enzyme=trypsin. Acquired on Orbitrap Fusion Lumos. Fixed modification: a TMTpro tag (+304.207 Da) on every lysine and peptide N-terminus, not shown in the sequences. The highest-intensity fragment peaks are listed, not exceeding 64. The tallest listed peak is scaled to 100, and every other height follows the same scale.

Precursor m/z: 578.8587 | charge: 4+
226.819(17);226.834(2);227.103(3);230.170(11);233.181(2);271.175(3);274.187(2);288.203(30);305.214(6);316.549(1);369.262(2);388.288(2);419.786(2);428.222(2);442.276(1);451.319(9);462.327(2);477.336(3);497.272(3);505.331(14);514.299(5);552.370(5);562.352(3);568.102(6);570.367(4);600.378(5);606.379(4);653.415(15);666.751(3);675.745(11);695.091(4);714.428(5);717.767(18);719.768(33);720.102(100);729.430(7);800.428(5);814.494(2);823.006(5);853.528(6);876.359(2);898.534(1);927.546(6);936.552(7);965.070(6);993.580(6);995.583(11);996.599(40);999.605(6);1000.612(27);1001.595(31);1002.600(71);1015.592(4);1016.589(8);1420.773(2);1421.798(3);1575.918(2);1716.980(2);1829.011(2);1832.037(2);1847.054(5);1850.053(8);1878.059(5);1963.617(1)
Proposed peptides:
1) KTLKEQGTPEIR | 90%
Elemental formula: C84[13C]21H181N21[15N]6O29 | Calculated mass: 2311.4045 Da | Error: +0.5 ppm | Matched intensity: 12% | Backbone bonds with an ion: 5 of 11 | Stretches of unproven order: L3-E5, Q6-T8, P9-E10, I11-R12
Identified fragments:
226.819(17) "n/a";226.834(2) "n/a";227.103(3) "n/a";230.170(11) "n/a";233.181(2) "n/a";271.175(3) "y2-NH3";274.187(2) "n/a";288.203(30) "y2";305.214(6) "whole tag";316.549(1) "n/a";369.262(2) "b1^2";388.288(2) "n/a";419.786(2) "b2^2";428.222(2) "n/a";442.276(1) "n/a";451.319(9) "n/a";462.327(2) "n/a";477.336(3) "n/a";497.272(3) "y4-NH3";505.331(14) "n/a";514.299(5) "y4";552.370(5) "n/a";562.352(3) "n/a";568.102(6) "n/a";570.367(4) "n/a";600.378(5) "b8^3";606.379(4) "n/a";653.415(15) "n/a";666.751(3) "n/a";675.745(11) "b10^3";695.091(4) "n/a";714.428(5) "n/a";717.767(18) "n/a";719.768(33) "n/a";720.102(100) "n/a";729.430(7) "n/a";800.428(5) "y7";814.494(2) "n/a";823.006(5) "n/a";853.528(6) "n/a";876.359(2) "n/a";898.534(1) "n/a";927.546(6) "n/a";936.552(7) "n/a";965.070(6) "n/a";993.580(6) "n/a";995.583(11) "n/a";996.599(40) "n/a";999.605(6) "n/a";1000.612(27) "n/a";1001.595(31) "n/a";1002.600(71) "n/a";1015.592(4) "n/a";1016.589(8) "n/a";1420.773(2) "n/a";1421.798(3) "n/a";1575.918(2) "y11";1716.980(2) "n/a";1829.011(2) "n/a";1832.037(2) "n/a";1847.054(5) "n/a";1850.053(8) "n/a";1878.059(5) "n/a";1963.617(1) "n/a"